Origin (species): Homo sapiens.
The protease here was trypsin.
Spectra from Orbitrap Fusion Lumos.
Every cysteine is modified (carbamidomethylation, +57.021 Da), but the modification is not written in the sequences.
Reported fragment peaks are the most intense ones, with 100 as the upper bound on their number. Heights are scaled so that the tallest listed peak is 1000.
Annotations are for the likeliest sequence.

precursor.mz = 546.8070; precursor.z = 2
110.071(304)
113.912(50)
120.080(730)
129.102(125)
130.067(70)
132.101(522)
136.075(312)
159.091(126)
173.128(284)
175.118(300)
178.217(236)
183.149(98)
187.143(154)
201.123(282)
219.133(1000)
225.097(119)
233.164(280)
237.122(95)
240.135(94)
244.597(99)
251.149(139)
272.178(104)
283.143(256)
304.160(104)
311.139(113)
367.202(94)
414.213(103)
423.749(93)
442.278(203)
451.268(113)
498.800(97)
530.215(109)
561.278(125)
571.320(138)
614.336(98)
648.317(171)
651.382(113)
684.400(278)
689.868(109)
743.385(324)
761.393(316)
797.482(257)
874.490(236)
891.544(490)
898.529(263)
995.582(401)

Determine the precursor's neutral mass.
It comes to 1091.599 Da, via (m/z − 1.00728) × 2.

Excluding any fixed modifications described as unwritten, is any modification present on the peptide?
No reportable modification.

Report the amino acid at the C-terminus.
Leucine or isoleucine (L/I)

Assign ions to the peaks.
110.071 = Imm-H, 120.080 = Imm-F, 132.101 = y1, 136.075 = Imm-Y, 201.123 = y2-H2O, 219.133 = y2, 225.097 = int HS, 251.149 = int LH, 283.143 = a2, 311.139 = b2, 414.213 = int YLH, 451.268 = int LHSL, 561.278 = b4, 648.317 = b5, 651.382 = y6-H2O, 743.385 = b6-H2O, 761.393 = b6, 874.490 = b7

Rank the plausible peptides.
FYLHSLLSL
Confidence: firm, 99%
Next best: none in contention

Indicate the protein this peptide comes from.
Zinc transporter ZIP12 (SLC39A12, Q504Y0), residues 142 to 150.

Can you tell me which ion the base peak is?
The ion y2 accounts for m/z 219.133: the last 2 residues (SL), charge 1+.

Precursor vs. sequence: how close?
The error is -1.9 ppm relative to the theoretical m/z of 546.8080.

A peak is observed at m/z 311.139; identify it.
m/z 311.139 = b2; the first 2 residues (FY), charge 1+.